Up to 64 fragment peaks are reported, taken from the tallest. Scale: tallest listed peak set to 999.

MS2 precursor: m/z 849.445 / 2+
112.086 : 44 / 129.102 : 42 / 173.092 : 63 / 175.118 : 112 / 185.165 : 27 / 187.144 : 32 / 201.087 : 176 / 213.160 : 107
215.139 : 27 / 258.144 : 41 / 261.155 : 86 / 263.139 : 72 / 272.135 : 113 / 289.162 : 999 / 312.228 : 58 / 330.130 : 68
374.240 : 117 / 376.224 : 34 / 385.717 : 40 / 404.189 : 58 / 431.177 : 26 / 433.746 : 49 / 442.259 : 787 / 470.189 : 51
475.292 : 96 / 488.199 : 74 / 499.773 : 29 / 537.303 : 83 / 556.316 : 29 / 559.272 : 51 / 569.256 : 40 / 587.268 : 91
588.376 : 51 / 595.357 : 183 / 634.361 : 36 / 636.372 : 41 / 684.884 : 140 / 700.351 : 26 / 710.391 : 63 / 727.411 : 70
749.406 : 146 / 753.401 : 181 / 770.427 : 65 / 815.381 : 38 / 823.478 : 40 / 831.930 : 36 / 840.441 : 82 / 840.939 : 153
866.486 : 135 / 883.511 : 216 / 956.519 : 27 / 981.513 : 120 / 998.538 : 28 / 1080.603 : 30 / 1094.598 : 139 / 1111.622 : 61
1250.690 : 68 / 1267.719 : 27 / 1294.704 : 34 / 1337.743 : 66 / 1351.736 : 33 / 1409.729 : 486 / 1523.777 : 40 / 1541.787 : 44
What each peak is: 175.118 y1 +R, 289.162 y2 +N, 404.189 y3 +D, 770.427 y6 +PLR, 883.511 y7 +L, 442.259 y7++, 998.538 y8 +D, 499.773 y8++, 1111.622 y9 +I, 556.316 y9++, 1267.719 y11 +GV, 634.361 y11++, 684.884 y12++ +T, 749.406 y13++ +E, 201.087 b2 +AE, 330.130 b3 +E, 431.177 b4 +T, 488.199 b5 +G, 587.268 b6 +V, 700.351 b7 +I, 815.381 b8 +D, 1294.704 b12, 1409.729 b13 +D, 1523.777 b14 +N, 272.135 y2-NH3, 753.401 y6-NH3, 866.486 y7-NH3, 433.746 y7-NH3++, 981.513 y8-NH3, 1094.598 y9-NH3, 1250.690 y11-NH3, 1351.736 y12-NH3, 470.189 b5-H2O, 569.256 b6-H2O, 173.092 a2, 559.272 a6, 840.441 p-H2O++, 840.939 p-NH3++, 185.165 internal VI-CO, 213.160 internal VI, 258.144 internal TGV, 112.086 imm(R-NH3)
Candidate peptides:
* AEETGVIDLPLRDNR (99%)
Elemental formula: C71H120N22O26 | Cleavages seen: 11 of 14 | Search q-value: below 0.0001 | Order not fixed by the main ion series: A1-E2, P10-R12

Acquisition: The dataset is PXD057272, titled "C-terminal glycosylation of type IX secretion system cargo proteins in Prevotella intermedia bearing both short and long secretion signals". The sample was taken from Prevotella intermedia ATCC 25611 = DSM 20706. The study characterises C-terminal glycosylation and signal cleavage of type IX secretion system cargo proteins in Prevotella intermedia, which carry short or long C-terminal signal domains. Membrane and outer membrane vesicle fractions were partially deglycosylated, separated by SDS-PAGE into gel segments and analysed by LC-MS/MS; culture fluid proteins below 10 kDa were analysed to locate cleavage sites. Recorded for this sample: strain: ATCC 25611; medium: brain-heart infusion and tryptic soy broth with hemin, vitamin K and cysteine; time: 24 h growth. Digested with trypsin. Instrument of acquisition: Orbitrap Fusion Lumos.